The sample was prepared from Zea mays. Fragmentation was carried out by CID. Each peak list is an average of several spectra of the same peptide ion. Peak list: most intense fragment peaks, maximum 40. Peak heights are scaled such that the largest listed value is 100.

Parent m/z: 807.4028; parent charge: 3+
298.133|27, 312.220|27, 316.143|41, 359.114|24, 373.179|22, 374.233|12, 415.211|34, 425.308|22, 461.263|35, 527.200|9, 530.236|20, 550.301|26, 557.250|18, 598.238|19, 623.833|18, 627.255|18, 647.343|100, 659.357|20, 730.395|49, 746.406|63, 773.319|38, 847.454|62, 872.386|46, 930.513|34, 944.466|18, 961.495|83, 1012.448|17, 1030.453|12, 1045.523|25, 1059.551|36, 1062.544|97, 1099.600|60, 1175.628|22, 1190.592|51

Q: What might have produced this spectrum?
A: DSLVDDQVSASQITNTVWNSLK, 0.99

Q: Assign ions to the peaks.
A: 298.13 -> b3-H2O | 316.14 -> b3 | 359.11 -> int(DDQ) | 415.21 -> b4 | 461.26 -> y4 | 530.24 -> b5 | 627.26 -> b6-H2O | 647.34 -> y5 | 746.41 -> y6 | 773.32 -> b7 | 847.45 -> y7 | 872.39 -> b8 | 944.47 -> y8-NH3 | 961.50 -> y8 | 1012.45 -> b10-H2O | 1030.45 -> b10 | 1045.52 -> y9-NH3 | 1062.54 -> y9 | 1175.63 -> y10

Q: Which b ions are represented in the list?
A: b3, b4, b5, b7, b8 and b10.

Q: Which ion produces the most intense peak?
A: The peak at m/z 647.343 is assigned to y5, which represents the last 5 residues (WNSLK), charge 1+.